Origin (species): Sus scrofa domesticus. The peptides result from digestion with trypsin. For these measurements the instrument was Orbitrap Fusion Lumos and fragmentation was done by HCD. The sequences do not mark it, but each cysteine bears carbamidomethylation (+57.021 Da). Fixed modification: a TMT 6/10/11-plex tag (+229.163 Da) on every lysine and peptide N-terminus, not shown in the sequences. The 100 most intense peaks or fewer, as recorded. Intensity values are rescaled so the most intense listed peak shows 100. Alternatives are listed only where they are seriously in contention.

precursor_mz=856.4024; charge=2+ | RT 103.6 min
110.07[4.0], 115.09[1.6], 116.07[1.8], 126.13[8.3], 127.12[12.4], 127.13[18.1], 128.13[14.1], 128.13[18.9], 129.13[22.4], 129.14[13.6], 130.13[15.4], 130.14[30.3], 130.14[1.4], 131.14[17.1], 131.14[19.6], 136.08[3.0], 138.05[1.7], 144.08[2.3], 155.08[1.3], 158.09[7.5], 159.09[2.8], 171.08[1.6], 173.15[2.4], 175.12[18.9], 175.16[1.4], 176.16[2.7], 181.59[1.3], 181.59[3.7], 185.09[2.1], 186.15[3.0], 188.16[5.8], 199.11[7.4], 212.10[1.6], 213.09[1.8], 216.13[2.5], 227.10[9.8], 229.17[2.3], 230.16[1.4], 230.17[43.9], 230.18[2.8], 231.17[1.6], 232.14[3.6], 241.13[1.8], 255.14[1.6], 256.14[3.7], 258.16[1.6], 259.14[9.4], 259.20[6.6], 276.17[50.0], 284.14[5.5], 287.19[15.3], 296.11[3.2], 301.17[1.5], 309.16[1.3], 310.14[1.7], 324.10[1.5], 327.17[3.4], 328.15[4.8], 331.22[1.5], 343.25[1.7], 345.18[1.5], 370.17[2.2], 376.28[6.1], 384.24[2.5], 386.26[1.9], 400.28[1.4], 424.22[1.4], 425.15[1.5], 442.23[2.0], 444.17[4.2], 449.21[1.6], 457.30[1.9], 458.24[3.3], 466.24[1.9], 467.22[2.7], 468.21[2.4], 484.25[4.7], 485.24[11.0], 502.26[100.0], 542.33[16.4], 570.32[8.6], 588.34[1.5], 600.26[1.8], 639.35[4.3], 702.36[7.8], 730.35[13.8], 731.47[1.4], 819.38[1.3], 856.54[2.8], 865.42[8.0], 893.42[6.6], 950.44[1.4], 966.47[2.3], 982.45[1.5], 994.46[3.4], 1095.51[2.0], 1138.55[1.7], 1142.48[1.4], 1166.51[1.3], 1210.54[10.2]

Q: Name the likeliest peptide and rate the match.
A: GPWCYTTDPETR, probability 0.99

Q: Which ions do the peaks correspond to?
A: y4 502.26; y2 276.17; tag ion 230.17; tag reporter 130.14; tag reporter 129.13; tag reporter 131.14; tag reporter 128.13; y1 175.12; tag reporter 127.13; tag reporter 131.14; a3 542.33; tag reporter 130.13; b1 287.19; tag reporter 128.13; b4 730.35; tag reporter 129.14; tag reporter 127.12; y4-NH3 485.24; b8 1210.54; internal PE 227.10; y2-NH3 259.14; b3 570.32; tag reporter 126.13; a5 865.42; a4 702.36; y1-NH3 158.09; internal PE-CO 199.11; a1 259.20; b5 893.42; internal PW 284.14; internal PET 328.15; y4-H2O 484.25; internal PWC 444.17; internal PW-CO 256.14; b6 994.46; internal CY-CO 296.11; imm. Y 136.08; imm. W 159.09; b2 384.24; a6 966.47; internal DP-CO 185.09; b7 1095.51; y5-NH3 600.26; internal DP 213.09; internal PET-H2O 310.14; tag ion M+1 231.17; y2-H2O 258.16; internal CY 324.10; y8 982.45; internal CYT 425.15; y9 1142.48; tag reporter 130.14; y7 819.38

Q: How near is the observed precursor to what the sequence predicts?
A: Against the calculated m/z of 856.4010, the error is +1.6 ppm.

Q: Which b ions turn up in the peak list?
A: b1, b2, b3, b4, b5, b6, b7 and b8.

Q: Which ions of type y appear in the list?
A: y1, y2, y4, y7, y8 and y9.

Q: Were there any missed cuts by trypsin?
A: Zero.